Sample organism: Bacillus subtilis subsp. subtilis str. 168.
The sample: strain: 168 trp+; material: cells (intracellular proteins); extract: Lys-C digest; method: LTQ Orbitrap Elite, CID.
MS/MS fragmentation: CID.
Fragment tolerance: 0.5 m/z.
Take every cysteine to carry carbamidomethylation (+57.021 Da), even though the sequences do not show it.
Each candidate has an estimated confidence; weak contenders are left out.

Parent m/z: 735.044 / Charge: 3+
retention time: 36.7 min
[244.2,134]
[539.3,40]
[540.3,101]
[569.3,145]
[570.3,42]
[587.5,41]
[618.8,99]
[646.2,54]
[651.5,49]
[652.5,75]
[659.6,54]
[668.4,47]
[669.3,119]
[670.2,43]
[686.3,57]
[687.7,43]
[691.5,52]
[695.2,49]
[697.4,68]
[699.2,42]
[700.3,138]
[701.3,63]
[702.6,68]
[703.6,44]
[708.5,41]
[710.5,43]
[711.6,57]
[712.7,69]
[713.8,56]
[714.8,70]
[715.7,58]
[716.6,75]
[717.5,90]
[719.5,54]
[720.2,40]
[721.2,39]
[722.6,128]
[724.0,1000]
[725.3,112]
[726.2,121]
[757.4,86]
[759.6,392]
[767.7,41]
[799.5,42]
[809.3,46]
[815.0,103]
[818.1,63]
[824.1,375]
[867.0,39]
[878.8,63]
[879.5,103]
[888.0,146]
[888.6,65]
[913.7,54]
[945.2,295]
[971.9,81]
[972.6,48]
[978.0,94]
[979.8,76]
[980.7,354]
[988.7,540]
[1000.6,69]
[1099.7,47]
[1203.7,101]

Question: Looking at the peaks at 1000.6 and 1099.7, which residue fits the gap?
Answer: It works out to 99.1, which fits valine (V) (residue mass 99.1).

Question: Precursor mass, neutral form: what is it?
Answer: By the relation M = (m/z − 1.00728) × 3, M is 2202.110 Da.

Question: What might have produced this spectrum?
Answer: GGISNQEAPIHVSNVMPLDPK (confidence 0.99)

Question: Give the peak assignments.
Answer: y2+ at 244.2 | y5+ at 569.3 | y6+ at 700.3 | y7+ at 799.5 | y9+ at 1000.6 | y10+ at 1099.7 | y11++ at 618.8 | y13++ at 724.0 | y14++ at 759.6 | y15++ at 824.1 | y16++ at 888.0 | y17++ at 945.2 | y18++ at 988.7 | b7+ at 686.3 | b8+ at 757.4 | b12+ at 1203.7 | b16++ at 818.1 | b19++ at 980.7 | y15-H2O++ at 815.0 | b6-H2O+ at 539.3 | b6-NH3+ at 540.3 | b7-H2O+ at 668.4 | b7-NH3+ at 669.3 | y5+ iso1 at 570.3 | b7-NH3+ iso1 at 670.2 | y6+ iso1 at 701.3